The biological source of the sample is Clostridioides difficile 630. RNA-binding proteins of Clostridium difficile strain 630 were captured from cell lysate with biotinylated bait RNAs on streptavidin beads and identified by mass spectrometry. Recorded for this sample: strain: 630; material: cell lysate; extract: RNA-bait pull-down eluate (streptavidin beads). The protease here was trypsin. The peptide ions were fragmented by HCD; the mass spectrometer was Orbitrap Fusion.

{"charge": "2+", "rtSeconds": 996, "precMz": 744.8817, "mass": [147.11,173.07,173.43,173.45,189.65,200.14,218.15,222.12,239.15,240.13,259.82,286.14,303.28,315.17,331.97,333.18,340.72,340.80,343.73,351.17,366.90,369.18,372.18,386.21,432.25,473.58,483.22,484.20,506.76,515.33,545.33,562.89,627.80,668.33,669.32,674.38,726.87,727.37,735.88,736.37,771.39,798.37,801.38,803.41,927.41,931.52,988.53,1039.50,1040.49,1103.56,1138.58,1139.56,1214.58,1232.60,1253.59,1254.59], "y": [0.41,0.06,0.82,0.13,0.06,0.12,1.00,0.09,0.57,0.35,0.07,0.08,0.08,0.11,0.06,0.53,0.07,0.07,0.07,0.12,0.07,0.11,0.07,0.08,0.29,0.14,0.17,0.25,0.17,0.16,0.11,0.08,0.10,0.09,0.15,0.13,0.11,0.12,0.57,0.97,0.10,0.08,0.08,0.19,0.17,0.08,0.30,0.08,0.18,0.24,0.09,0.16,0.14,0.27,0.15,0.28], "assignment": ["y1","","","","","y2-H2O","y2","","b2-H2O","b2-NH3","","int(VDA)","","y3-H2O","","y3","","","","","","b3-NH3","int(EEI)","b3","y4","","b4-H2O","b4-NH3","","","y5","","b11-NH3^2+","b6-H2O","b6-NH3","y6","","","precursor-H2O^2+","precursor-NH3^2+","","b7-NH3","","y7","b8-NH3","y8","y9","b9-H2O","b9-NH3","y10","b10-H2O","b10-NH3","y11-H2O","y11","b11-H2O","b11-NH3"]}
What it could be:
1. QKEDGKEEIVDAK [99%]
PTMs: none
Elemental formula: C62H105N17O25
Calculated monoisotopic mass: 1487.7468 Da
Error: +1.4 ppm
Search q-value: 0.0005
Protein match: Heat shock protein 90 (Heat shock protein HtpG)(High temperature protein G) (htpG, Q18D10)
Position in protein: 229-241
Order not shown by the fragments: Q1-K2